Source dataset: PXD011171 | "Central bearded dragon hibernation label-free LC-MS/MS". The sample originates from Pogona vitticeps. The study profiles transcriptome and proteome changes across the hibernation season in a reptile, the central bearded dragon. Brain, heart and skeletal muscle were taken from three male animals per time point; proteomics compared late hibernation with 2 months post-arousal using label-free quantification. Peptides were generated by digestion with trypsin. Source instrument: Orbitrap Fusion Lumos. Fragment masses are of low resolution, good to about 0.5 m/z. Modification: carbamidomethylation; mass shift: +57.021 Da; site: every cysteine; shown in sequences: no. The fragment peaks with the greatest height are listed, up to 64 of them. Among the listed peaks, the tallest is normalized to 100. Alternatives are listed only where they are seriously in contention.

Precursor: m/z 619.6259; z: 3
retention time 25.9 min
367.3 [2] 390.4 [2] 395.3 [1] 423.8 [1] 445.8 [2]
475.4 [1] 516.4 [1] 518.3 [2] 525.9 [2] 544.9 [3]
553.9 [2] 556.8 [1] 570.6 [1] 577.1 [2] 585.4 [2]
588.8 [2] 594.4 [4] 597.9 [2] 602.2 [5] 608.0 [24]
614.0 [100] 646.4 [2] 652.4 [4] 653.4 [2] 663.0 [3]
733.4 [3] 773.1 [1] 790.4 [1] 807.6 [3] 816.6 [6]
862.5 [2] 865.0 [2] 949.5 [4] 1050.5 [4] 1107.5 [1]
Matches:
1. QPSGYHHTSESQKSQR (confidence 99%)
Elemental formula: C76H117N27O28
Precursor mass error: -0.1 ppm
Cleavages seen: 7 of 15
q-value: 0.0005
From protein: Protein bassoon isoform X1 (BSN, A0ABM5FKL8)
Location: 3780-3795
Species: Pogona vitticeps
Order not shown by the fragments: Q1-P2, S3-Y5, S9-E10, S11-K13, S14-R16
Labelled peaks: 367.3 (y6++), 390.4 (y3+), 445.8 (b8-H2O++), 544.9 (y14+++), 585.4 (y10-H2O++), 594.4 (y10++), 614.0 (precursor-H2O+++), 652.4 (b6-H2O+), 663.0 (y11++), 733.4 (y6+), 816.6 (y14++), 949.5 (y8+), 1050.5 (y9+)